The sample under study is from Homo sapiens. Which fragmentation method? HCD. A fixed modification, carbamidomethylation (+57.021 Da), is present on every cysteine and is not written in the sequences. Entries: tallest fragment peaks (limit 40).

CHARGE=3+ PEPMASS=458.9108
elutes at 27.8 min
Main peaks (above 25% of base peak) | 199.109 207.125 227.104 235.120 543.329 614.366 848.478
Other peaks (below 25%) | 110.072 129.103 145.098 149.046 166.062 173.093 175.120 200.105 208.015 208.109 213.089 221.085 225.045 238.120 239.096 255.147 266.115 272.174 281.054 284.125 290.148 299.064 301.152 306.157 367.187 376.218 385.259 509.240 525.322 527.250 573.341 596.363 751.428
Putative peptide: PETAQPHAGTLPR (very strong)
Formula: C59H95N19O19; Calculated mass: 1373.7052 Da; Cleavages seen: 8 of 12; Source protein: Rho GTPase-activating protein 17 (ARHGAP17, Q68EM7); Position in protein: 784-796; Species: Homo sapiens; Observed mass: 1373.711 Da; Order not fixed by the main ion series: P1-E2, T3-Q5, G9-T10
Ion assignments:
ion	m/z
H immonium	110.072
TA-CO internal	145.098
TA internal	173.093
y1	175.120
a2	199.109
AQ internal	200.105
PH-CO internal	207.125
b2	227.104
PH internal	235.120
y2-NH3	255.147
y2	272.174
TAQ internal	301.152
PHA internal	306.157
y7++	376.218
y3	385.259
b5-H2O	509.240
y5-H2O	525.322
b5	527.250
y5	543.329
y6	614.366
y7	751.428
y8	848.478